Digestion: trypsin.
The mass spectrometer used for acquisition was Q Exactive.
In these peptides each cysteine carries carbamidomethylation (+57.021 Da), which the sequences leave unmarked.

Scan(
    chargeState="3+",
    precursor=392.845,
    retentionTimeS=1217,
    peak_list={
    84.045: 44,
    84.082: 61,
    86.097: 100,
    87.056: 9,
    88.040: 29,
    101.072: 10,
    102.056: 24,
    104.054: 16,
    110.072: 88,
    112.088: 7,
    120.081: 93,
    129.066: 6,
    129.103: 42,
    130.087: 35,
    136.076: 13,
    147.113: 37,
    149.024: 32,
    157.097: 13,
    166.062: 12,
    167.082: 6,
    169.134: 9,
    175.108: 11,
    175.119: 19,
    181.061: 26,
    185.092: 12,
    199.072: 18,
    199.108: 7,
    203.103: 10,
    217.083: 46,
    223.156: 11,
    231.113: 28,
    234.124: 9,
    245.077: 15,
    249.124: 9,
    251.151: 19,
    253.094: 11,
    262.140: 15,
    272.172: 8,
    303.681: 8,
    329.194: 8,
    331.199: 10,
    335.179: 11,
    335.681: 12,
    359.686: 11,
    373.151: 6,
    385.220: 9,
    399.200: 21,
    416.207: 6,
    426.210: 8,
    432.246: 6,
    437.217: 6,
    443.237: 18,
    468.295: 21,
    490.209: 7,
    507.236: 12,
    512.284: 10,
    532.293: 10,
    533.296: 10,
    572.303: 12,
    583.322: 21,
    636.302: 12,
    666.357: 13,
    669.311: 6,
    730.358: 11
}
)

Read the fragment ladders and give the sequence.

Precursor: m/z 392.845; charge: 3+; neutral mass: 1175.513 Da.

y ladder as read from the C-terminus, with water plus a proton (19.018) as the base:
y1 147.113: +128.095 = K
y2 262.140: +115.027 = D
y3 399.200: +137.060 = H
y4 512.284: +113.084 = L/I
y5 583.322: +71.038 = A
y6 730.358: +147.036 = M(+15.99)
Gap from the last y ion to MH+: 446.16 = an unresolved gap

Combined: [446.16 Da]M[Oxidation]ALHDK. These steps give only the mass of each gap. I and L are not distinguished.

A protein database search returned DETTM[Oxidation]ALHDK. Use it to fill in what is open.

DETT accounts for the 446.16 gap (calc. 446.165).
The peptide's calculated mass is 1175.513 Da.

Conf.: 99%
Assignments: imm(E-18) 84.045, imm(K-17) 84.082, imm(L/I) 86.097, a1 88.040, imm(E) 102.056, imm(M) 104.054, imm(H) 110.072, y1-18 129.103, y1-17 130.087, y1 147.113, a2 217.083, b2 245.077, y2 262.140, y3 399.200, y7^2 416.207, internal-ALHD 437.217, y4 512.284, y5 583.322, y6-64 666.357, y6 730.358